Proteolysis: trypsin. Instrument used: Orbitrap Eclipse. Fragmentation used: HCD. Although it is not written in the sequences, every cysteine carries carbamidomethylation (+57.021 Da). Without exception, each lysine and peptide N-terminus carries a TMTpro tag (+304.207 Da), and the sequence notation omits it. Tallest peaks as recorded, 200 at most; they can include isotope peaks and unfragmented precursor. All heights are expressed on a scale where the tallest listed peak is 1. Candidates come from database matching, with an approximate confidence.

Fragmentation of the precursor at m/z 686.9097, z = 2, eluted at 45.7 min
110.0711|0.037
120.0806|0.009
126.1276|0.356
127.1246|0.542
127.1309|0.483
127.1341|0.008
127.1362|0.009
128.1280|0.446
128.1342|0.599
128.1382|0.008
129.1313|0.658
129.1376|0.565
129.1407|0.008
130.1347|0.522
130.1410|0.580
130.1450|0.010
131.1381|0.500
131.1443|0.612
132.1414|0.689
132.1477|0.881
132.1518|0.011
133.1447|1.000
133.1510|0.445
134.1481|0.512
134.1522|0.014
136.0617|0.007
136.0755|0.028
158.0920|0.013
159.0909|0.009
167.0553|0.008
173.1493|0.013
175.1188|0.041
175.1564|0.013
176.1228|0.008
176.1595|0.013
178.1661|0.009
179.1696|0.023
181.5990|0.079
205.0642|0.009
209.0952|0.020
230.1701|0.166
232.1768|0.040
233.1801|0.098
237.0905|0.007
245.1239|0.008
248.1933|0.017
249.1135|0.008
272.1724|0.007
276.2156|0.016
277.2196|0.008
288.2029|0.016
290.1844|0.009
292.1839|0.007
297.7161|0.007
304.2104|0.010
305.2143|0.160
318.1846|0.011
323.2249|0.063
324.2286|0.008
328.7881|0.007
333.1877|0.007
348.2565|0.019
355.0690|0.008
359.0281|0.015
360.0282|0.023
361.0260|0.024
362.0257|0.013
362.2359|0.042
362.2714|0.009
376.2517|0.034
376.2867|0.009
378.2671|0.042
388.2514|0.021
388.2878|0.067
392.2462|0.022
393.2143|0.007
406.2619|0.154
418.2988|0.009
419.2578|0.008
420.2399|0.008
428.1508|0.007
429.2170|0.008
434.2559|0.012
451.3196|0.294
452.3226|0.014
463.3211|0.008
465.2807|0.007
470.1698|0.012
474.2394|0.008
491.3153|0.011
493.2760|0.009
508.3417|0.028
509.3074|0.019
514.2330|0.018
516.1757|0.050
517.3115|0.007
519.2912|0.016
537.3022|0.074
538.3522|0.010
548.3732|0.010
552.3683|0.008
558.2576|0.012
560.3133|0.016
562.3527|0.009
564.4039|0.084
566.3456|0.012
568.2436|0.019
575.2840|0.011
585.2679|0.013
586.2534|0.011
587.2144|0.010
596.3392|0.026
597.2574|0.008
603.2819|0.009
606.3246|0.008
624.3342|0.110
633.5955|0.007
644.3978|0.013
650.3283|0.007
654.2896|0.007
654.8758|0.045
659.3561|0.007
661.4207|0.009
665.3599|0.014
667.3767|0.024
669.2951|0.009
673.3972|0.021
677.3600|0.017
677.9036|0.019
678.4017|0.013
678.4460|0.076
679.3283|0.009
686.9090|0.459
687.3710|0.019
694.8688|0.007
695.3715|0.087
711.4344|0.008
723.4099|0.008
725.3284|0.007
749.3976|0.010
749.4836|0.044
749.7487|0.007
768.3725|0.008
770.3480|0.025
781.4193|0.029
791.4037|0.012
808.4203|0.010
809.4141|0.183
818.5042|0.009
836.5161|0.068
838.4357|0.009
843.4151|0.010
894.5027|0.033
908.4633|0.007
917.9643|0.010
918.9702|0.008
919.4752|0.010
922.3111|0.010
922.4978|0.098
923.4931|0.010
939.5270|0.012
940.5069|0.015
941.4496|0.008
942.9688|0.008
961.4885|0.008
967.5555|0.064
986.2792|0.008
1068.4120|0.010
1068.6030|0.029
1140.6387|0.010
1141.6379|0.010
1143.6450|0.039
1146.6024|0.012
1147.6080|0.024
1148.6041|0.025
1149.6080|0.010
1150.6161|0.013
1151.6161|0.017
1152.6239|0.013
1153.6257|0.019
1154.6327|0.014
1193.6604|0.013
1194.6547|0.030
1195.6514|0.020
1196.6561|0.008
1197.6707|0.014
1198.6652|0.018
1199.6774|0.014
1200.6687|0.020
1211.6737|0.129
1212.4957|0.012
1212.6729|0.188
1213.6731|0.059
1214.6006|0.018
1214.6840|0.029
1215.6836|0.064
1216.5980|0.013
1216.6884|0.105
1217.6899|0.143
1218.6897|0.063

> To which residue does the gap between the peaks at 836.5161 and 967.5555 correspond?
Gap 131.0394: methionine (M), residue mass 131.0405.

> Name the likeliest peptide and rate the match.
1. TMSANLK, probability 99%

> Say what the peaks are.
tag reporter at 133.14, tag reporter at 132.15, tag reporter at 132.14, tag reporter at 129.13, tag reporter at 131.14, tag reporter at 128.13, tag reporter at 130.14, tag reporter at 129.14, tag reporter at 127.12, tag reporter at 130.13, tag reporter at 134.15, tag reporter at 131.14, tag reporter at 127.13, p++ at 686.91, tag reporter at 128.13, tag reporter at 133.15, tag reporter at 126.13, y_1 at 451.32, b_5 at 809.41, whole tag at 305.21, b_1 at 406.26, b_3 at 624.33, b_6 at 922.50, b_4 at 695.37, y_2 at 564.40, y_3 at 678.45, b_2 at 537.30, y_5 at 836.52, y_6 at 967.56, y_4 at 749.48, a_1 at 378.27, a_6 at 894.50, a_5 at 781.42, a_3 at 596.34, a_4 at 667.38, a_2 at 509.31, p-H2O++ at 677.90, b_4-H2O at 677.36, b_2-H2O at 519.29, y_1 M+1 at 452.32, tag reporter at 134.15, p-H2O++ M+1 at 678.40, b_5-H2O at 791.40, tag reporter at 132.15, tag reporter at 130.15, b_6 M+1 at 923.49, y_3-NH3 at 661.42, tag reporter at 127.14, y_5-H2O at 818.50, tag reporter at 128.14, b_3-H2O at 606.32, tag reporter at 127.13, tag reporter at 129.14

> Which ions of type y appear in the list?
y1, y2, y3, y4, y5 and y6.